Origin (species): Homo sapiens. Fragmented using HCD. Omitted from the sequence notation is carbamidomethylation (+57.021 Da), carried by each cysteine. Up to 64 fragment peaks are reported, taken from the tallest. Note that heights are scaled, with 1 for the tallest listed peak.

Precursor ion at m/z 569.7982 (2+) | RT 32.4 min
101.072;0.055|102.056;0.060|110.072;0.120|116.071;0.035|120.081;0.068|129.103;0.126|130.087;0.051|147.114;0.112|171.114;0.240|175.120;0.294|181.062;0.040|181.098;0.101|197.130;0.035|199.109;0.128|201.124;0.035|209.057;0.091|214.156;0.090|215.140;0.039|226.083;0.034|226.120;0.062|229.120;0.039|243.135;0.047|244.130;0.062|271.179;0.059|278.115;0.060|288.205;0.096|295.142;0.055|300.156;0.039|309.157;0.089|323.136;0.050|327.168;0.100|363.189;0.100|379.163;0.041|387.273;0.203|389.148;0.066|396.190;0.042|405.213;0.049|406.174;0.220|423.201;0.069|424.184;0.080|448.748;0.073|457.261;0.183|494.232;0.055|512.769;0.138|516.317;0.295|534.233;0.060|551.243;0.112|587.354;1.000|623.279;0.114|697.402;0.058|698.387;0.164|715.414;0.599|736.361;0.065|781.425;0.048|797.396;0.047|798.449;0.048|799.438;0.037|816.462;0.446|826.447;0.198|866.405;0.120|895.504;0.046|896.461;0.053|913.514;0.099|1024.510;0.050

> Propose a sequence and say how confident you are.
(pyro)-QNPTQAEVLR, 99%

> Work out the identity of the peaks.
immonium Q = 101.072, immonium E = 102.056, int PT-CO = 171.114, y1 = 175.120, int PT-H2O = 181.098, int PT = 199.109, int EV-CO = 201.124, b2-NH3 = 209.057, b2 = 226.083, int EV = 229.120, y2-NH3 = 271.179, y2 = 288.205, a3 = 295.142, int AEV = 300.156, int PTQ-H2O = 309.157, b3 = 323.136, int PTQ = 327.168, y3 = 387.273, a4 = 396.190, b4-H2O = 406.174, b4 = 424.184, y8-NH3(2+) = 448.748, y8(2+) = 457.261, y4 = 516.317, b5-H2O = 534.233, y5 = 587.354, b6 = 623.279, y6-H2O = 697.402, y6-NH3 = 698.387, y6 = 715.414, y7-H2O = 798.449, y7-NH3 = 799.438, y7 = 816.462, y8-H2O = 895.504, y8 = 913.514

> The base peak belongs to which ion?
m/z 587.354 = y5; the last 5 residues (AEVLR), charge 1+.

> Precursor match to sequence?
Theoretical m/z = 569.7962, thus error = +3.5 ppm.